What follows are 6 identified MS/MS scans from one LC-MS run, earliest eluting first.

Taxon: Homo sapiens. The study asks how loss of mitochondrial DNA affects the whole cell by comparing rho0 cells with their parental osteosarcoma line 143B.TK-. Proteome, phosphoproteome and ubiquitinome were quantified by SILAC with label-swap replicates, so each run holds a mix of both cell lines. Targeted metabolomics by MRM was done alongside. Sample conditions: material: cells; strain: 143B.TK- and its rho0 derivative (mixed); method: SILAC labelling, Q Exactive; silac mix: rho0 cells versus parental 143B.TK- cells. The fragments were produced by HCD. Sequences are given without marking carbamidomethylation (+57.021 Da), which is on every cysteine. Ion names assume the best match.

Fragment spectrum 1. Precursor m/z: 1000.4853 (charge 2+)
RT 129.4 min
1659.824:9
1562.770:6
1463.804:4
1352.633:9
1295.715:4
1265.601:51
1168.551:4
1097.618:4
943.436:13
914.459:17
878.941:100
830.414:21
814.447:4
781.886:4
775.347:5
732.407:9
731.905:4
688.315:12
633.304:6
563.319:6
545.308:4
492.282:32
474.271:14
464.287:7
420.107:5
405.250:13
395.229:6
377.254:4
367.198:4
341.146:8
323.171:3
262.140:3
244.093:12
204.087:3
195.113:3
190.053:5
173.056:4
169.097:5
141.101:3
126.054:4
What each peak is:
- 262.140: y2 +DK
- 688.315: y6
- 775.347: y7 +S
- 943.436: y9 +PA
- 1168.551: y11 +PQ
- 1265.601: y12 +P
- 633.304: y12++
- 1352.633: y13 +S
- 1562.770: y15 +PL
- 781.886: y15++
- 1659.824: y16 +P
- 830.414: y16++
- 878.941: y17++ +P
- 914.459: y18++ +A
- 173.056: b1 +(carb)-E
- 244.093: b2 +A
- 341.146: b3 +P
- 141.101: int(AP-CO)
- 169.097: int(AP)
- 195.113: int(PP)
- 323.171: int(PPQ)
- 395.229: int(PPLS)
- 405.250: int(PPPL)
- 492.282: int(PPPLS)
Ranking: {"(carb)-EAPPPLSPPQPASPAEEDK": 0.99}
PTMs: carbamylation on the N-terminus; Formula: C87H134N22O32; Bond coverage: 11 of 18; Protein's organism: Homo sapiens; Precursor neutral mass: 1998.956 Da

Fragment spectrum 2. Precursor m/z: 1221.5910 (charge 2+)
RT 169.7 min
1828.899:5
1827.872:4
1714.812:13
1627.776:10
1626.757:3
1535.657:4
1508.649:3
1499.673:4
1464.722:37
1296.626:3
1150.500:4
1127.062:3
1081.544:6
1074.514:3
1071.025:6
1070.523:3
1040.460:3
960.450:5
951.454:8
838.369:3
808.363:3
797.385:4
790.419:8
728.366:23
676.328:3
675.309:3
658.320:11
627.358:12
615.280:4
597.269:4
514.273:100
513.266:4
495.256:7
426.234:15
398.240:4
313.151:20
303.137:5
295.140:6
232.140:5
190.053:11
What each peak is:
- 232.140: y2 +GR
- 514.273: y5 +PGQ
- 627.358: y6 +I
- 790.419: y7 +Y
- 1081.544: y10 +GAY
- 1296.626: y12 +SQ
- 1464.722: y14 +PA
- 1627.776: y15 +Y
- 1714.812: y16 +S
- 1070.523: y20++
- 1127.062: y21++ +I
- 190.053: b1 +(ac)-M(ox)
- 303.137: b2 +I
- 615.280: b5 +PSQ
- 728.366: b6 +I
- 597.269: b5-H2O
- 797.385: b7-H2O
- 960.450: b8-H2O
- 295.140: int(PSQ-H2O)
- 313.151: int(PSQ)
- 426.234: int(IPSQ)
- 513.266: int(PSQIS)
- 676.328: int(PSQISY)
- 1071.025: y20++ iso1
Ranking: {"(ac)-M(ox)IPSQISYPASQGAYYIPGQGR": 0.99}
PTMs: acetylation on the N-terminus and oxidation on M1; Formula: C109H164N28O34S; Bond coverage: 12 of 21; Protein's organism: Homo sapiens; Precursor neutral mass: 2441.167 Da

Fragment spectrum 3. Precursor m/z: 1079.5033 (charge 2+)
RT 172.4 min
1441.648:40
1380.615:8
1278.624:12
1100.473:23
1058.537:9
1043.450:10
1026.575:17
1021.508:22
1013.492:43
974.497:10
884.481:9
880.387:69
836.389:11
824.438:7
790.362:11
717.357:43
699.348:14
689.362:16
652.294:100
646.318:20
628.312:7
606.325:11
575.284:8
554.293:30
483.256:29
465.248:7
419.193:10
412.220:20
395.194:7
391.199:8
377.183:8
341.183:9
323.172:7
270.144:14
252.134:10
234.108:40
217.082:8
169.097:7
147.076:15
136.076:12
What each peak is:
- 147.076: y1 +Q
- 234.108: y2 +S
- 652.294: y6
- 880.387: y8 +PM
- 1043.450: y9 +Y
- 1100.473: y10 +G
- 1441.648: y13 +PMI
- 575.284: b6
- 646.318: b7 +A
- 717.357: b8 +A
- 1058.537: b11 +PMI
- 1278.624: b13 +GY
- 217.082: y2-NH3
- 628.312: b7-H2O
- 699.348: b8-H2O
- 689.362: a8
- 169.097: int(PA)
- 252.134: int(PAT-H2O)
- 270.144: int(PAT)
- 341.183: int(PATA)
- 412.220: int(PATAA)
- 419.193: int(PTGY)
- 483.256: int(PATAAA)
- 136.076: imm Y
Ranking: {"AYPATAAAPMIGYPMPTGYSQ": 0.90}
PTMs: none; Formula: C98H144N22O29S2; Bond coverage: 9 of 20; Protein's organism: Homo sapiens; Precursor neutral mass: 2156.992 Da

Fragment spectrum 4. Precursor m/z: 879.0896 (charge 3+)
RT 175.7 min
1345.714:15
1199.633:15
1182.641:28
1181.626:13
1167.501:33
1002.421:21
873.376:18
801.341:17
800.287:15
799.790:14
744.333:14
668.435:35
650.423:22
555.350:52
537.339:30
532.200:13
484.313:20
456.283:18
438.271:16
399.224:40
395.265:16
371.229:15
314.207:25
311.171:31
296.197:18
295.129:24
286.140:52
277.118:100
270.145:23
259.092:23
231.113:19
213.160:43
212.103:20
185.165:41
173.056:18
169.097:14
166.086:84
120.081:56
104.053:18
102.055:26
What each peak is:
- 166.086: y1 +F
- 295.129: y2 +E
- 1167.501: y10
- 213.160: b2 +IV
- 314.207: b3 +T
- 484.313: b5 +VA
- 555.350: b6 +A
- 668.435: b7 +I
- 1199.633: b12
- 277.118: y2-H2O
- 296.197: b3-H2O
- 395.265: b4-H2O
- 537.339: b6-H2O
- 650.423: b7-H2O
- 1181.626: b12-H2O
- 185.165: a2
- 169.097: int(PA)
- 212.103: int(NP)
- 259.092: int(EE)
- 270.145: int(PAT)
- 311.171: int(PNV)
- 371.229: int(VTVA)
- 102.055: imm E
- 104.053: imm M
- 120.081: imm F
Ranking: {"IVTVAAISQDSNPATPNVSTNMEEF": 0.90}
PTMs: none; Formula: C112H179N29O42S; Bond coverage: 9 of 24; Protein's organism: Homo sapiens; Precursor neutral mass: 2634.247 Da

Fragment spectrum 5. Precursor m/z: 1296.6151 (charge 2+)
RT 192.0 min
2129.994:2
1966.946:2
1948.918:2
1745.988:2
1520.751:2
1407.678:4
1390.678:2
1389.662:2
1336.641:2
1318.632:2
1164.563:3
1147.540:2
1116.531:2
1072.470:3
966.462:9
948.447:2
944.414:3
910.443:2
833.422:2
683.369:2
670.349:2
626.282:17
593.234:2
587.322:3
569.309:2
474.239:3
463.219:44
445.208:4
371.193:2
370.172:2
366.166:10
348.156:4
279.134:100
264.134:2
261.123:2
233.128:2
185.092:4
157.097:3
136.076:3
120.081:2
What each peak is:
- 279.134: y2 +PY
- 366.166: y3 +S
- 463.219: y4 +P
- 626.282: y5 +Y
- 944.414: y8 +NGF
- 1072.470: y9 +Q
- 474.239: b5
- 587.322: b6 +L
- 966.462: b9 +TYD
- 1164.563: b11 +PT
- 1336.641: b13 +TA
- 1407.678: b14 +A
- 1520.751: b15 +I
- 1966.946: b19
- 2129.994: b20 +Y
- 261.123: y2-H2O
- 348.156: y3-H2O
- 445.208: y4-H2O
- 569.309: b6-H2O
- 833.422: b8-H2O
- 948.447: b9-H2O
- 1318.632: b13-H2O
- 1389.662: b14-H2O
- 157.097: int(PS-CO)
- 185.092: int(PS)
- 371.193: int(PTTA)
- 120.081: imm F
- 136.076: imm Y
Ranking: {"LAGMTLTYDPTTAAIQNGFYPSPY": 0.99}
PTMs: none; Formula: C119H174N26O37S; Bond coverage: 12 of 23; Protein's organism: Homo sapiens; Precursor neutral mass: 2591.216 Da

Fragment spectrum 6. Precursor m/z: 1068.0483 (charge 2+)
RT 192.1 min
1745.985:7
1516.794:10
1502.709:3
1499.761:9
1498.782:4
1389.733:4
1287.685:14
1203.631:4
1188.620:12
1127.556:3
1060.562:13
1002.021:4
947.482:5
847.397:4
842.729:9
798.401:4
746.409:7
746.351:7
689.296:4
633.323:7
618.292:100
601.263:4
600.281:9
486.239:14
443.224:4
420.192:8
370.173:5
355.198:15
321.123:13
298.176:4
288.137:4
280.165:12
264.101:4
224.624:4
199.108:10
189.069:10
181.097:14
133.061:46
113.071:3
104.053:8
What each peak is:
- 133.061: y1 +N
- 264.101: y2 +M
- 321.123: y3 +G
- 420.192: y4 +V
- 618.292: y6 +PT
- 746.351: y7 +Q
- 847.397: y8 +T
- 633.323: b6
- 746.409: b7 +L
- 947.482: b9 +SN
- 1060.562: b10 +L
- 1188.620: b11 +Q
- 1287.685: b12 +V
- 1516.794: b14 +TQ
- 600.281: y6-H2O
- 601.263: y6-NH3
- 1498.782: b14-H2O
- 1499.761: b14-NH3
- 181.097: int(PT-H2O)
- 189.069: int(GM)
- 199.108: int(PT)
- 280.165: int(PTV-H2O)
- 288.137: int(VGM)
- 298.176: int(PTV)
- 355.198: int(PTVG)
- 443.224: int(SNLQ)
- 486.239: int(PTVGM)
- 104.053: imm M
Ranking: {"LLDFGSLSNLQVTQPTVGMN as its M+1 isotope": 0.90}
PTMs: none; Formula: C93H152N24O31S; Bond coverage: 12 of 19; Protein's organism: Homo sapiens; Precursor neutral mass: 2134.082 Da (M+1 peak)